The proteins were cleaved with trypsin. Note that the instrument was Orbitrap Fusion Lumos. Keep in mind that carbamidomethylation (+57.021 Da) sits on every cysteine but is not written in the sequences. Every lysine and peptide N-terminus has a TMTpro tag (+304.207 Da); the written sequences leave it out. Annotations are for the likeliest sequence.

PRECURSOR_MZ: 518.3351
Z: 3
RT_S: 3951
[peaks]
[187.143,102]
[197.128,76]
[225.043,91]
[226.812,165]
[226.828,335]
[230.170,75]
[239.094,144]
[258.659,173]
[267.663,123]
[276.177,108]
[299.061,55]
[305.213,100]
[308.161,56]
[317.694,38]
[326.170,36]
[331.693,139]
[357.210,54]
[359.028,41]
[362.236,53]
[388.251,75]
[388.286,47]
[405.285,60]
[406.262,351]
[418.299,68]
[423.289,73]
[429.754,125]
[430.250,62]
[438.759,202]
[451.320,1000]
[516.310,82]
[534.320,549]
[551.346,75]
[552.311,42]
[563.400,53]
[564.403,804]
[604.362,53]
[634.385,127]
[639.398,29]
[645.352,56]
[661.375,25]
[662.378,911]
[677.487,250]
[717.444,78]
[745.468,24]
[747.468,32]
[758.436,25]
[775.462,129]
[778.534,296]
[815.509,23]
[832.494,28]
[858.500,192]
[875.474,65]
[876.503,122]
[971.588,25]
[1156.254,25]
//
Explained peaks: {"y1 +K": 451.320, "y2 +I": 564.403, "y3 +L": 677.487, "y4 +T": 778.534, "b1 +T": 406.262, "b2 +Q": 534.320, "b3 +Q": 662.378, "b4 +I": 775.462, "b5 +T": 876.503, "b2-H2O": 516.310, "b3-NH3": 645.352, "b4-NH3": 758.436, "b5-H2O": 858.500, "b6-H2O": 971.588, "a3": 634.385, "a4": 747.468, "tag ion": 305.213}
Likeliest peptide: TQQITLIK (very strong)
Molecular formula: C58[13C]14H127N13[15N]4O19
Bond coverage: 7 of 7
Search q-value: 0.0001
Residues whose order the peaks leave open: none